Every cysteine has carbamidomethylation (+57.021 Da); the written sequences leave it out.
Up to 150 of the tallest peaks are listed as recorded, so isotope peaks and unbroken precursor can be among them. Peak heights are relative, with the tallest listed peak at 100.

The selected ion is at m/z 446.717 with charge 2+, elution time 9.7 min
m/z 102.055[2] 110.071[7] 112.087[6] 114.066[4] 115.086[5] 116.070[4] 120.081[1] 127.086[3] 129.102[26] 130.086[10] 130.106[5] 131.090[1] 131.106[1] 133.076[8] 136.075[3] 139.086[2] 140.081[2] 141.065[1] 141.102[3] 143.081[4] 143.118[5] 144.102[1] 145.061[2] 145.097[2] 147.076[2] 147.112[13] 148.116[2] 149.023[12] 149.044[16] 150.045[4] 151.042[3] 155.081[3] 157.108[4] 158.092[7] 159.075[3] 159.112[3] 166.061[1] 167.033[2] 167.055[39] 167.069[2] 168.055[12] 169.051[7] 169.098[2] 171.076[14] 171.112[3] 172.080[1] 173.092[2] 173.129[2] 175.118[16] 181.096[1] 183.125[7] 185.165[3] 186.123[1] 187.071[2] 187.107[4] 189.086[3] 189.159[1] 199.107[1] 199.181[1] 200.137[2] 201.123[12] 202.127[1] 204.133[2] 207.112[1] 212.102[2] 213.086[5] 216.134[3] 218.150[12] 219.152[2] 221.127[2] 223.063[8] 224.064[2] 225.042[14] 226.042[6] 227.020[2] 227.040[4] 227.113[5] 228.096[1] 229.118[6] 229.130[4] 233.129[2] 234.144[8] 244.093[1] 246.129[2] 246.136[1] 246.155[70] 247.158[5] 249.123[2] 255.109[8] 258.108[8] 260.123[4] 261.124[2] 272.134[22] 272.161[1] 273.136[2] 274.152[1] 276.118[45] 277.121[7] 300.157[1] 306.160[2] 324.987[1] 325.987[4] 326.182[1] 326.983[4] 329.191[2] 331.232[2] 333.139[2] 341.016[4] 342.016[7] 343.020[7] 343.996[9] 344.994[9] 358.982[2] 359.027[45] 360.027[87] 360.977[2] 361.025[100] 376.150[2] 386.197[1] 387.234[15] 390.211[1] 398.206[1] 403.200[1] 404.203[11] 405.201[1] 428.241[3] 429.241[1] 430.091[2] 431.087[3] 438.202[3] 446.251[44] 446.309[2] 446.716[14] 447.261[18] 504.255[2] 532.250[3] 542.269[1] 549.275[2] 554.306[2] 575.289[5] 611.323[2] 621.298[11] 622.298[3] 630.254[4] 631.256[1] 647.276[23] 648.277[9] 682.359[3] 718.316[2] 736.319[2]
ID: RDPYDAR
Assignment confidence: highly likely, 95%
Not ruled out: none close
Formula: C37H57N13O13; Calculated monoisotopic mass: 891.4199 Da; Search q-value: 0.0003; Neutral mass: 891.419 Da; Stretches of unproven order: P3-Y4
Fragment assignments: 175.118 is y(1) +R, 246.155 is y(2) +A, 621.298 is y(5) +PYD, 736.319 is y(6) +D, 272.134 is b(2) +RD, 532.250 is b(4) +PY, 647.276 is b(5) +D, 718.316 is b(6) +A, 157.108 is y(1)-H2O, 158.092 is y(1)-NH3, 229.130 is y(2)-NH3, 255.109 is b(2)-NH3, 630.254 is b(5)-NH3, 504.255 is a(4), 438.202 is precursor-NH3^2+, 446.716 is precursor^2+, 112.087 is imm R-NH3, 136.075 is imm Y, 247.158 is y(2) 13C, 273.136 is b(2) 13C, 622.298 is y(5) 13C, 631.256 is b(5)-NH3 13C, 648.277 is b(5) 13C

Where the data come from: The sample analysed here came from Saccharomycopsis capsularis. The digest was prepared with trypsin. Instrument: Q Exactive; fragmentation: HCD.